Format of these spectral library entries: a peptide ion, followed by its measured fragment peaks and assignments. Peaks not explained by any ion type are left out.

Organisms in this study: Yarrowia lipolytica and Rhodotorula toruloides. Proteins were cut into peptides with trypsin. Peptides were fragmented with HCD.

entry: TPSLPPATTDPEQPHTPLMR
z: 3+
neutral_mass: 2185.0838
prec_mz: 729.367
mass: [171.112, 175.118, 199.106, 266.148, 268.127, 280.164, 286.138, 298.175, 355.161, 367.195, 371.227, 381.210, 399.221, 426.229, 478.266, 481.743, 486.218, 496.275, 516.295, 583.270, 603.305, 617.341, 695.683, 723.354, 797.385, 845.910, 851.448, 885.428, 894.436, 950.978, 981.481, 994.486, 1205.601]
height: [2, 2, 5, 1, 7, 2, 5, 1, 2, 1, 5, 10, 7, 3, 2, 2, 2, 1, 3, 12, 14, 1, 2, 1, 3, 13, 8, 4, 100, 2, 3, 2, 11]
annotation: ["a2", "y1", "b2", "int. PPA", "b3-H2O", "int. PSL-H2O", "b3", "int. PSL", "int. PEQ", "int. PPAT", "a4", "b4-H2O", "b4", "y7²⁺", "b5-H2O", "y8-NH3²⁺", "int. PATTD", "b5", "y4", "int. PPATTD", "y10²⁺", "y5", "y19³⁺", "p-H2O³⁺", "y14²⁺", "y15²⁺", "y7", "y16-H2O²⁺", "y16²⁺", "y17²⁺", "b10", "y18²⁺", "y10"]
Confidence: high

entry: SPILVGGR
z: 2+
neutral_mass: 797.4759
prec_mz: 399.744
mass: [112.086, 157.096, 158.091, 175.118, 183.148, 185.091, 199.179, 211.143, 215.113, 227.174, 232.139, 272.134, 280.164, 289.161, 298.175, 324.227, 356.228, 371.202, 383.265, 388.229, 390.737, 411.259, 484.287, 501.313, 510.328, 597.368, 614.397, 711.450]
height: [1, 35, 4, 7, 18, 27, 7, 10, 2, 4, 1, 7, 7, 26, 21, 4, 19, 4, 2, 60, 1, 9, 2, 100, 2, 1, 51, 3]
annotation: ["imm R-NH3", "a2", "y1-NH3", "y1", "int. PI-CO", "b2", "int. IL-CO", "int. PI", "y2-NH3", "int. IL", "y2", "y3-NH3", "b3-H2O", "y3", "b3", "int. PIL", "y7²⁺", "y4-NH3", "a4", "y4", "p-H2O²⁺", "b4", "y5-NH3", "y5", "b5", "y6-NH3", "y6", "y7"]
Confidence: high